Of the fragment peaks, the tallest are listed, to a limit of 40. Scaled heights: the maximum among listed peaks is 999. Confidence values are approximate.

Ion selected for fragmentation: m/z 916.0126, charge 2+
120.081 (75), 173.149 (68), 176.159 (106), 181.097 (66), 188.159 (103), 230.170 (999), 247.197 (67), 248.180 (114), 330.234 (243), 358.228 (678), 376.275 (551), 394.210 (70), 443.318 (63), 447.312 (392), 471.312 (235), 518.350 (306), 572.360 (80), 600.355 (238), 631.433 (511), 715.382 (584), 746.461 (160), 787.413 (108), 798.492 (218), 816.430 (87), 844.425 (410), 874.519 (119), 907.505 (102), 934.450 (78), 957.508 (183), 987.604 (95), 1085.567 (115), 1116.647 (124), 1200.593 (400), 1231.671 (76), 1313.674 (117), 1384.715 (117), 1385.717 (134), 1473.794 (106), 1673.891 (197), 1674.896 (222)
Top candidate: [TMT6plex]-QLEDELQDLAAK[TMT6plex]
Est. probability: 99%
Runners-up: none in contention
PTMs: a TMT 6/10/11-plex tag on the N-terminus and a TMT 6/10/11-plex tag on K12 | Error: -1.9 ppm | From protein: Serine/threonine-protein kinase MRCK beta (CDC42BPB, Q9Y5S2) | Observed mass: 1830.011 Da
Fragment assignments: [(376.28, "y1+"), (447.31, "y2+"), (518.35, "y3+"), (631.43, "y4+"), (746.46, "y5+"), (874.52, "y6+"), (987.60, "y7+"), (1116.65, "y8+"), (1231.67, "y9+"), (1473.79, "y11+"), (358.23, "b1+"), (471.31, "b2+"), (600.36, "b3+"), (715.38, "b4+"), (844.43, "b5+"), (957.51, "b6+"), (1085.57, "b7+"), (1200.59, "b8+"), (1313.67, "b9+"), (1384.72, "b10+"), (330.23, "a1+"), (443.32, "a2+"), (572.36, "a3+"), (816.43, "a5+"), (907.51, "prec-NH3++"), (230.17, "whole tag"), (1385.72, "b10+ isotope")]

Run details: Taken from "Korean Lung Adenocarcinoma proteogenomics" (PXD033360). The sample is from Homo sapiens. Recorded for this sample: material: lung tissue; clinical group: never-smoker lung adenocarcinoma without EGFR or ALK alteration; extract: tryptic peptides, high-pH reversed-phase fraction, global proteome; fraction: 22. The sample was digested using trypsin. These are HCD spectra acquired on Q Exactive.